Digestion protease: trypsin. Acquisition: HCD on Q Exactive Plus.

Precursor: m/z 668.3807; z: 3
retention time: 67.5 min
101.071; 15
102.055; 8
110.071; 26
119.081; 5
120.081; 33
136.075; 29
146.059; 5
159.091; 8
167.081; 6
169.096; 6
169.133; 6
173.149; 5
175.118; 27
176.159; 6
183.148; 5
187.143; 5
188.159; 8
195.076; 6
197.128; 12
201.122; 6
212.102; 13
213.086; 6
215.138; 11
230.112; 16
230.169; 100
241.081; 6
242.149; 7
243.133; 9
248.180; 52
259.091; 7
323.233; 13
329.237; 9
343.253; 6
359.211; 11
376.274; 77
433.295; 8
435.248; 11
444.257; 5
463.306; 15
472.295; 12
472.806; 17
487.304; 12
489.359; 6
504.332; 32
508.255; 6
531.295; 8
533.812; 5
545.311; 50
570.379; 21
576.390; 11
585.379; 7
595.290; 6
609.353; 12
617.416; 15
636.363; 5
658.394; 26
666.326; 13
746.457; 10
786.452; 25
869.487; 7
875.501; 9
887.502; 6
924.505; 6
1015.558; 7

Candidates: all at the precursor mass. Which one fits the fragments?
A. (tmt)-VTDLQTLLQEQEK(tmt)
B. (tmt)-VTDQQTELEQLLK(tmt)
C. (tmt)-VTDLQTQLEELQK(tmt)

Answer C: (tmt)-VTDLQTQLEELQK(tmt). Matched b and y ion counts: 7 for A, 4 for B and 12 for C.

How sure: near certain, 99%
Marked peaks:
immonium Q: 101.071
immonium E: 102.055
intact tag: 230.169
b1: 329.237
y1: 376.274
y2-17: 487.304
y2: 504.332
b3: 545.311
y8(2+): 609.353
y3: 617.416
b4: 658.394
y4: 746.457
b5: 786.452
b6-18: 869.487
y5: 875.501
b6: 887.502
b7: 1015.558